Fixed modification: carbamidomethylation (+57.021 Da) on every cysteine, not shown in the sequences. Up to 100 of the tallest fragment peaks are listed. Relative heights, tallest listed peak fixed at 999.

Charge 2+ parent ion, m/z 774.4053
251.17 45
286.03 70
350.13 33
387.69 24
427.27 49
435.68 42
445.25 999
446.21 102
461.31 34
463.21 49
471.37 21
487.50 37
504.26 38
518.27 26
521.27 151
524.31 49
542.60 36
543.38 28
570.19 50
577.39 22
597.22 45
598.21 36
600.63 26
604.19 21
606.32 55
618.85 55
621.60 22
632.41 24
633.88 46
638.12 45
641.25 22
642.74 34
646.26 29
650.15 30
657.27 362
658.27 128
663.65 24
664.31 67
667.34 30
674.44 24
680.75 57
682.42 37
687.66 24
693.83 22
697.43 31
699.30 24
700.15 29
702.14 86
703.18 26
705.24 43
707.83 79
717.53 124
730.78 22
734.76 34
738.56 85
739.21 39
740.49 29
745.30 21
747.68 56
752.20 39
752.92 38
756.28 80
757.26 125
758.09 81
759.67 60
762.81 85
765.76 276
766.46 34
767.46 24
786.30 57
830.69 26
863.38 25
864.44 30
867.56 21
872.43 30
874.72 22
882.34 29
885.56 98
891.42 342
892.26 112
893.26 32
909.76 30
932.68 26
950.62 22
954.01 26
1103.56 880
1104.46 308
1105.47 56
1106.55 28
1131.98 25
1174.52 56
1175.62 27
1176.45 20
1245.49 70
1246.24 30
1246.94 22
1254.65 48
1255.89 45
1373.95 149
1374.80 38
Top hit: YLTERVEPDAAQR [99%]
Modifications: none
Molecular formula: C66H106N20O23
Calculated mass: 1546.7740 Da
Precursor mass error: +14.3 ppm
Explained intensity: 54%
Cleavages seen: 8 of 12
Precursor neutral mass: 1546.796 Da
Residues whose order the peaks leave open: Y1-E4, P8-D9
Peak identities:
a3	350.13
y4-H2O	427.27
y4	445.25
y4 iso1	446.21
y9²⁺	521.27
b5-NH3	646.26
y6	657.27
y6 iso1	658.27
b6-NH3	745.30
y7	786.30
y8	885.56
b7	891.42
b7 iso1	892.26
b9	1103.56
b9 iso1	1104.46
b10	1174.52
b10 iso1	1175.62
b11	1245.49
y11-NH3	1254.65
b12	1373.95
b12 iso1	1374.80

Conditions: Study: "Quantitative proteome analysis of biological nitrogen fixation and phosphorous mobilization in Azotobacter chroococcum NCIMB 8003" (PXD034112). Conditions of this sample: organism: Azotobacter chroococcum; strain: NCIMB 8003; material: cells. Peptides were produced with trypsin as the protease. Run on Orbitrap Fusion, fragmented with CID. Fragment tolerance: 0.5 m/z.